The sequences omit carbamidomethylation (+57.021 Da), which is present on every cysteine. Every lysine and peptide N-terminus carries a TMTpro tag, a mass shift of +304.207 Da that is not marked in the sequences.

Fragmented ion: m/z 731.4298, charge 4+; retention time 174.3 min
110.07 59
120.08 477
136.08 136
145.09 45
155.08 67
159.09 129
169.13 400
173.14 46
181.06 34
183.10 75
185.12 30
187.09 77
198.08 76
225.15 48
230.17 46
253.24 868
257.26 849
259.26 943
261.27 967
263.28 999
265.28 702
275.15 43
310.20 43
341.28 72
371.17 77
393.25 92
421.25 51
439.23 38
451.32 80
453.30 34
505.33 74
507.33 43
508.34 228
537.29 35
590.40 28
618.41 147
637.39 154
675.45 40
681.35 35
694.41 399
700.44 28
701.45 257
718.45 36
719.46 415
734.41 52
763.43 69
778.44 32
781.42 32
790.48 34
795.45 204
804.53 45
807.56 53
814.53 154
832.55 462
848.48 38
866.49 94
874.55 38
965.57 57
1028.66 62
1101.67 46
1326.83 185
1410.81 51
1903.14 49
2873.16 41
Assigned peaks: 451.32 [y1] | 508.34 [y2] | 637.39 [y3] | 694.41 [y4] | 795.45 [y5] | 866.49 [y6] | 965.57 [y7] | 763.43 [y12^2] | 505.33 [b2] | 618.41 [b3] | 719.46 [b4] | 832.55 [b5] | 1028.66 [b7] | 1326.83 [b10] | 778.44 [y5-17] | 848.48 [y6-18] | 701.45 [b4-18] | 814.53 [b5-18] | 120.08 [immonium F]
Interpretation: VTLTLPVLNAAQSVVFVATGEGK
Probability: 0.99
Other candidates: n/a
Elemental formula: C121[13C]14H226N28[15N]4O38; Cleavages seen: 14 of 22; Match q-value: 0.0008

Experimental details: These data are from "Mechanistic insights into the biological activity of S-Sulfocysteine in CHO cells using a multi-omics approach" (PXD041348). The material is from Cricetulus griseus. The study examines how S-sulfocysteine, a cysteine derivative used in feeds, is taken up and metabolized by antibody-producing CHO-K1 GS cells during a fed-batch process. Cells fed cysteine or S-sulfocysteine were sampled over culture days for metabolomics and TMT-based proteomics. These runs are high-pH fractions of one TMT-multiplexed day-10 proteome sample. Experimental condition: run type: fraction series; strain: CHO-K1 GS; material: cells; extract: tryptic peptides, high pH reversed-phase fraction; fraction: fraction 1. The protease here was trypsin. Note that the instrument was timsTOF Pro.